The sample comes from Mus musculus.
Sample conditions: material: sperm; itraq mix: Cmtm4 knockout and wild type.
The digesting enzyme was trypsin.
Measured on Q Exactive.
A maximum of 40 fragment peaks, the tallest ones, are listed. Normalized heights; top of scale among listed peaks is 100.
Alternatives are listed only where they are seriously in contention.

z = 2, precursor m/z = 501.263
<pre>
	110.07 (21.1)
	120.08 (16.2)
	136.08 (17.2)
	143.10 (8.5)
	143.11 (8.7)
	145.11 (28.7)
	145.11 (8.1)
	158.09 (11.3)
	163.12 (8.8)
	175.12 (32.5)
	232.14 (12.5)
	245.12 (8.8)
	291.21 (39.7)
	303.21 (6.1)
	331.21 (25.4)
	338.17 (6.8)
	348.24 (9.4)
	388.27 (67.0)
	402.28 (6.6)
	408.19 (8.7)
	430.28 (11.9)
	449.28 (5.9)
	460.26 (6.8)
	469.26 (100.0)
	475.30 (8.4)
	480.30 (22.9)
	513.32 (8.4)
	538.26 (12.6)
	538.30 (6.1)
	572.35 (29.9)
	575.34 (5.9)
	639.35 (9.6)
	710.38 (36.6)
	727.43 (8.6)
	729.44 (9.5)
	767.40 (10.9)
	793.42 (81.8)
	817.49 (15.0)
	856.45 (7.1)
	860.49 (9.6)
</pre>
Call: (itraq4)-M(ox)ATLYSR (confidence 0.99)
Modifications: an iTRAQ 4-plex tag on the N-terminus and oxidation on M1
Share of listed intensity explained: 35%
Backbone bonds with an ion: 4 of 6
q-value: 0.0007
Measured neutral mass: 1000.511 Da
Explained peaks: [(469.26, "parent-CH4SO^2"), (710.38, "y6"), (175.12, "y1"), (145.11, "tag ion"), (136.08, "imm. Y"), (158.09, "y1-NH3"), (639.35, "y5"), (245.12, "y2-NH3"), (408.19, "y3-NH3"), (513.32, "b4-CH4SO"), (538.30, "y4")]